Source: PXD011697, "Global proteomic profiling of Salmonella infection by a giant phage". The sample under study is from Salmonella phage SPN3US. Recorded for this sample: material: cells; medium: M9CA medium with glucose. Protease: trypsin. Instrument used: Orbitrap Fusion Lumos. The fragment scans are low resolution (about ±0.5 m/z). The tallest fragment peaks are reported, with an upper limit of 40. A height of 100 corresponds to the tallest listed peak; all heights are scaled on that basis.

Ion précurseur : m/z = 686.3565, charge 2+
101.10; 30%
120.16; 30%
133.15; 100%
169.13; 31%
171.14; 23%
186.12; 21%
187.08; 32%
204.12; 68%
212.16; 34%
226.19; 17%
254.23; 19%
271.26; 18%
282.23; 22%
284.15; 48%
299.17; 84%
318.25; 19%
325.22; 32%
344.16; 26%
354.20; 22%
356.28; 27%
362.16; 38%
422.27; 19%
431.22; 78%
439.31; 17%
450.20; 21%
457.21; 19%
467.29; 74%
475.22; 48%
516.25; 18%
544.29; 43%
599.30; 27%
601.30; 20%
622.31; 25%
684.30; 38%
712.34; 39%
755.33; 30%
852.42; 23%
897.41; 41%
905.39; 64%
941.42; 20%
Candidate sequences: {"IGQPAPWFLGTAN": "99%"}
Intensity explained: 55%; Bonds covered: 8 of 12; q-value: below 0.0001; Taxon: Salmonella phage; Order taken from the database: I1-G2, P4-A5, P6-W7, G10-T11
Assignments:
133.15,y1
204.12,y2
362.16,y4
475.22,y5
622.31,y6
905.39,y8
171.14,b2
299.17,b3
467.29,b5
897.41,b8
186.12,y2-H2O
187.08,y2-NH3
344.16,y4-H2O
457.21,y5-H2O
282.23,b3-NH3
450.20,b5-NH3
271.26,a3
439.31,a5
120.16,Imm-F